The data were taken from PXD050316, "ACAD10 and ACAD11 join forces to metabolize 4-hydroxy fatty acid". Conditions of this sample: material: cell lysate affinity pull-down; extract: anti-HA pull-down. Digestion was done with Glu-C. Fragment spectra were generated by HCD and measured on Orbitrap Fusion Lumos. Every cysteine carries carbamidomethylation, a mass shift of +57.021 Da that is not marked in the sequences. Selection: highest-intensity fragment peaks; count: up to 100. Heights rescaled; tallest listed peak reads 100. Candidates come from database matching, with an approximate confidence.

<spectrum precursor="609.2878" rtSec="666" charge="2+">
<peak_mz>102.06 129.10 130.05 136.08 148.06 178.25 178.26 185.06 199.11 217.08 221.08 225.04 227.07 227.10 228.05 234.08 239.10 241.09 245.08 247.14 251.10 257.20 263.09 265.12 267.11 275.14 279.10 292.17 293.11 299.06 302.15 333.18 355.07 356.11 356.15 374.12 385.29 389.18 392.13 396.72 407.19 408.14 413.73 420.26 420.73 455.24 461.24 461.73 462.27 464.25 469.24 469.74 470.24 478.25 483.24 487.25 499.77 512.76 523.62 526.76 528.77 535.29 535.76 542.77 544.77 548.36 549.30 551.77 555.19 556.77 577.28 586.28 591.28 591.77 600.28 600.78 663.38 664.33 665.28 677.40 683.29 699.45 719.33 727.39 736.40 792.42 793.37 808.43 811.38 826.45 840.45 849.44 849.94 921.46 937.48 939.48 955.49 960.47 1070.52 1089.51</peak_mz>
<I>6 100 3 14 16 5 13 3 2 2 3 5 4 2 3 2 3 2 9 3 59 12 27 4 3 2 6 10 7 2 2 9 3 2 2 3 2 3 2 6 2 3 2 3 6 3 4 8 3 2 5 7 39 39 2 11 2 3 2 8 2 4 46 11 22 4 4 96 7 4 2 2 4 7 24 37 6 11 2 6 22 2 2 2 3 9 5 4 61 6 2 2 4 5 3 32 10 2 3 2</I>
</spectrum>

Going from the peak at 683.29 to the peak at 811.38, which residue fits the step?
The peaks are 128.09 apart, matching lysine (K) with residue mass 128.09.

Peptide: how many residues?
9 residues.

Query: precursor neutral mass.
From (m/z − 1.00728) × 2 we get 1216.561 Da.

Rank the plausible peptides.
DYKKKYEDE
Reliability: confident, 99%

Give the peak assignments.
Imm-E at 102.06, y1-H2O at 130.05, Imm-Y at 136.08, y1 at 148.06, y2-H2O at 245.08, a2 at 251.10, internal-KK at 257.20, y2 at 263.09, internal-YE-CO at 265.12, b2 at 279.10, internal-YK at 292.17, internal-YE at 293.11, y3-H2O at 374.12, internal-KKK at 385.29, b3-H2O at 389.18, y3 at 392.13, b3 at 407.19, internal-YED at 408.14, b6++ at 413.73, internal-YKK at 420.26, y7-H2O++ at 461.24, y7-NH3++ at 461.73, b7-H2O++ at 469.24, y7++ at 470.24, b7++ at 478.25, b8-H2O++ at 526.76, b4 at 535.29, b8++ at 535.76, y8-H2O++ at 542.77, internal-YKKK at 548.36, internal-KKYE at 549.30, y8++ at 551.77, y4 at 555.19, prec-H2O++ at 600.28, prec-NH3++ at 600.78, b5 at 663.38, y5-H2O at 665.28, y5 at 683.29, y6-H2O at 793.37, b6-H2O at 808.43, y6 at 811.38, b6 at 826.45, y7-H2O at 921.46, b7-H2O at 937.48, y7 at 939.48, b7 at 955.49, b8 at 1070.52

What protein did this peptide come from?
Keratin, type II cytoskeletal 2 epidermal (KRT2, P35908), residues 263 to 271.

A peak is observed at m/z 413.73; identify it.
The peak at m/z 413.73 is the ion b6++, which here means the first 6 residues (DYKKKY), charge 2+.

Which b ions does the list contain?
b2, b3, b4, b5, b6, b7 and b8.